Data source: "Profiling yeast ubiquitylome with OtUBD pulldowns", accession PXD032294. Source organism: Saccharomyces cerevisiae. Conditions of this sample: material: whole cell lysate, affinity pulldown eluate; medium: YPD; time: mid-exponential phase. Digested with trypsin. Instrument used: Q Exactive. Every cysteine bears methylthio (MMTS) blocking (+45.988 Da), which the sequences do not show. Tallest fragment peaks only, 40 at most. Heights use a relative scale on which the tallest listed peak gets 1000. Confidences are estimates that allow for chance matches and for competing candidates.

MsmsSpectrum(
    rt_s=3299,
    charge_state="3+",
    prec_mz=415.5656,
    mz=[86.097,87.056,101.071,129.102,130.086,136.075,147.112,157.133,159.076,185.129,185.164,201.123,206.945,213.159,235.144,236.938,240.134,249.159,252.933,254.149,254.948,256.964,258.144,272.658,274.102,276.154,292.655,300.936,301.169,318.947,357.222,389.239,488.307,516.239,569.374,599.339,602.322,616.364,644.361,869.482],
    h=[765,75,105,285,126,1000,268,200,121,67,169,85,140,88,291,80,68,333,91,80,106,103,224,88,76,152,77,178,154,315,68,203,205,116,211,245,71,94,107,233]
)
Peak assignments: y1 +K 147.112; y2 +E 276.154; y3 +L 389.239; y4 +V 488.307; y5 +Q 616.364; b2 +TG 159.076; b3 +D 274.102; b4 +K[+114.0429] 516.239; y1-H2O 129.102; y1-NH3 130.086; y2-H2O 258.144; y5-NH3 599.339; imm. L/I 86.097; imm. Q 101.071
Top candidate: TGDK[+114.0429]IQVLEK (fairly confident, 90%)
Chemical formula: C53H93N15O19
Precursor error: -1.8 ppm
Explained intensity: 40%
From protein: LAS seventeen-binding protein 1 (LSB1, P53281)